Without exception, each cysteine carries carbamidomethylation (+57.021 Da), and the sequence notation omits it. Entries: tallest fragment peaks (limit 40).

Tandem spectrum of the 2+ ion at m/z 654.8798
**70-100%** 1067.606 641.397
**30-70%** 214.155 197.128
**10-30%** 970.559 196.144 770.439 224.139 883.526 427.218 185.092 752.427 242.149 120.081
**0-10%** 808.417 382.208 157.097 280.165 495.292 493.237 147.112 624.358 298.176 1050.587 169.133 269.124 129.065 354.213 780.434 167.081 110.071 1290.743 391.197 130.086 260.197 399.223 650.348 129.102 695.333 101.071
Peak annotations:
  147.112 y1 +K
  260.197 y2 +L
  641.397 y6
  770.439 y7 +E
  883.526 y8 +I
  970.559 y9 +S
  1067.606 y10 +P
  242.149 b2 +QL
  129.102 y1-H2O
  130.086 y1-NH3
  752.427 y7-H2O
  1050.587 y10-NH3
  224.139 b2-H2O
  650.348 b6-H2O
  101.071 a1
  214.155 a2
  157.097 int PS-CO
  167.081 int PS-H2O
  185.092 int PS
  269.124 int PGN
  280.165 int LPS-H2O
  298.176 int LPS
  382.208 int PGNL
  427.218 int PSIE
  495.292 int PGNLL
Candidate peptides:
#1 QLPSIEPGNLLK (very high, 99%)
PTMs: none
Elemental formula: C59H101N15O18
Calculated mass: 1307.7449 Da
Precursor mass error: +0.1 ppm
Intensity explained: 78%
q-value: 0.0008
Precursor neutral mass: 1307.745 Da

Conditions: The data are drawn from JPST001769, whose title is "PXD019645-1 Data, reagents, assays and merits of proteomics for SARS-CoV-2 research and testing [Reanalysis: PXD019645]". Proteins were digested with trypsin. Recorded on Orbitrap Fusion Lumos.